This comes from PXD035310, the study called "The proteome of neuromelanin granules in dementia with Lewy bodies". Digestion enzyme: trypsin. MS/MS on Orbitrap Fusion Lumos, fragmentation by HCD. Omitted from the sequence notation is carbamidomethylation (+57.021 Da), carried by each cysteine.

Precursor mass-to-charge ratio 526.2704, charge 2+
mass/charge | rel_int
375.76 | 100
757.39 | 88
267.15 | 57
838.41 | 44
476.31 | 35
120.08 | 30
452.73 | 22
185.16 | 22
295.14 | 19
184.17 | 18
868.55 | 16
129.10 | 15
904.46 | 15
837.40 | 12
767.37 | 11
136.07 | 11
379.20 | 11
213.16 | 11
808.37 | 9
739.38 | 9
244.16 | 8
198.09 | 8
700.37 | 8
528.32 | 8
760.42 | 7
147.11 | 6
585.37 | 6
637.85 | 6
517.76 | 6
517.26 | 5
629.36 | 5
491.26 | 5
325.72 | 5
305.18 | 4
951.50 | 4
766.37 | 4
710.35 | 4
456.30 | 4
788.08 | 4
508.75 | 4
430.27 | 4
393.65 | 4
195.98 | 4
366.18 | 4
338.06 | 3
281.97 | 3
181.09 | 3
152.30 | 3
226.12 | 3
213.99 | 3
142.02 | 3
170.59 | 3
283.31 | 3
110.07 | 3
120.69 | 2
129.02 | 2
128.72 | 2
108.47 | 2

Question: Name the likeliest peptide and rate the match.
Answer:
1) FFGGDRGAPK, 99%

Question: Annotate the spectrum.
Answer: 120.08 (immonium F); 129.10 (y(1)-H2O); 147.11 (y(1)); 226.12 (internal-GAP); 244.16 (y(2)); 267.15 (a(2)); 295.14 (b(2)); 379.20 (y(8)²⁺); 452.73 (y(9)²⁺); 517.26 (parent-H2O²⁺); 517.76 (parent-NH3²⁺); 528.32 (y(5)); 700.37 (y(7)); 739.38 (y(8)-H2O); 757.39 (y(8)); 808.37 (b(8)); 904.46 (y(9))

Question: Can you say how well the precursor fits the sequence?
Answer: theoretical_mz=526.2696; error=+1.5 ppm.

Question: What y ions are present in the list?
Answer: y1, y2, y5, y7, y8 and y9.

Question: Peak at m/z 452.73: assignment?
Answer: The peak at m/z 452.73 is assigned to y(9)²⁺, which represents the last 9 residues (FGGDRGAPK), charge 2+.